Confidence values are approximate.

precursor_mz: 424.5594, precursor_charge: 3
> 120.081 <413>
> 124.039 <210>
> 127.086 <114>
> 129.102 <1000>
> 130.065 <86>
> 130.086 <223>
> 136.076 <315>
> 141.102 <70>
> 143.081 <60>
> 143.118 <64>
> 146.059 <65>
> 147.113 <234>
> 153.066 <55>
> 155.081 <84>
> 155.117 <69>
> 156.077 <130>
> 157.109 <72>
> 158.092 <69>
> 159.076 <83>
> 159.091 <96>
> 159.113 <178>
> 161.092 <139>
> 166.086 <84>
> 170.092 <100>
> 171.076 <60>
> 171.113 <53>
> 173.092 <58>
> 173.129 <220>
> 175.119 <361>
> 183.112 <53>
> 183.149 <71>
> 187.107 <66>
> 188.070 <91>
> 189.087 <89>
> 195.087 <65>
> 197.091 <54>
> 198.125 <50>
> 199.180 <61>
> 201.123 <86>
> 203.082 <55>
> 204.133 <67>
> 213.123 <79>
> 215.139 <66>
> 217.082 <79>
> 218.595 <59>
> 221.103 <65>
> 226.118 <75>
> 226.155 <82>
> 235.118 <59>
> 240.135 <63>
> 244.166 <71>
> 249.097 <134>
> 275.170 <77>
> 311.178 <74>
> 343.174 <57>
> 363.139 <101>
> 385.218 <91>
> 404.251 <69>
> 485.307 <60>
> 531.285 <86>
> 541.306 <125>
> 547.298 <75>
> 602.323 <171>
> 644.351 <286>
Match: TSVTDQVHASVK [0.90]
Modifications: none
Molecular formula: C53H90N16O20
Precursor mass error: +3.6 ppm
Residues whose order the peaks leave open: T1-S2, V3-V7, A9-V11
Annotated peaks: {"129.102": "y1-18", "147.113": "y1", "130.086": "y1-17", "161.092": "a2", "541.306": "y5", "189.087": "b2", "404.251": "y4", "171.076": "b2-18"}

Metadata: Experimental condition: material: conidial surface peptides (trypsin shaving); medium: potato dextrose agar. enzyme=trypsin. Acquisition was done on Q Exactive HF.